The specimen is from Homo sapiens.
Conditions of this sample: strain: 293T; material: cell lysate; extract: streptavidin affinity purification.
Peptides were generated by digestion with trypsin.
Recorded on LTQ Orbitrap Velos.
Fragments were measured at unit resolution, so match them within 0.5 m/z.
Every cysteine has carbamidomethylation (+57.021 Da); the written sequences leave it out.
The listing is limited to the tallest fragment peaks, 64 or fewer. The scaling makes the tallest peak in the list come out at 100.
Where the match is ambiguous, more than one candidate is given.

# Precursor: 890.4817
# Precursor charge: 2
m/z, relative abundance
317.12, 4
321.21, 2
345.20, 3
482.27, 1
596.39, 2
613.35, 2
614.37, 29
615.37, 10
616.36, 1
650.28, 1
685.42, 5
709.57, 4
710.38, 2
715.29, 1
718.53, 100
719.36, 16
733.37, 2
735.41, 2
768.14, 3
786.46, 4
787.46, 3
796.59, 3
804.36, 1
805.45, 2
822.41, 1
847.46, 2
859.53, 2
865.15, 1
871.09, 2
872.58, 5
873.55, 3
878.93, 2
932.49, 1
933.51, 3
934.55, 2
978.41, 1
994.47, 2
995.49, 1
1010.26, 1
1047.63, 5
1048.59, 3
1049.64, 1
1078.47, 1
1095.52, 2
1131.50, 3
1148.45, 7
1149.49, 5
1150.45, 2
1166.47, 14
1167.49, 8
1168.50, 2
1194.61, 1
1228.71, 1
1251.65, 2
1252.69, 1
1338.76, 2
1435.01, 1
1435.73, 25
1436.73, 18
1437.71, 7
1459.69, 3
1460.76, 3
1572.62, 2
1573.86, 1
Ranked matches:
#1 TSGVPSGFNFTAPPVLGK[Label:2H(4)] (near certain, 99%)
Calculated monoisotopic mass: 1778.9505 Da | Precursor error: -0.9 ppm | Share of listed intensity explained: 75% | Bonds covered: 10 of 17 | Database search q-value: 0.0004 | From protein: Nuclear pore complex protein Nup214 (NUP214, P35658) | Protein positions: 1365-1382 | Taxon: Homo sapiens | Neutral mass: 1778.949 Da
Ions assigned:
- y3, 321.21
- y6, 614.37
- y7, 685.42
- y8, 786.46
- y9, 933.51
- y10, 1047.63
- y12, 1251.65
- y14, 1435.73
- y14(2+), 718.53
- y15(2+), 768.14
- y16(2+), 796.59
- b4, 345.20
- b11, 1095.52
- b12, 1166.47
- b15, 1459.69
- y6-18, 596.39
- b12-18, 1148.45
- a4, 317.12
- y6 iso1, 615.37
- y8 iso1, 787.46
- y9 iso1, 934.55
- y10 iso1, 1048.59
- b12 iso1, 1167.49
- y12 iso1, 1252.69
- y14 iso1, 1436.73
- b15 iso1, 1460.76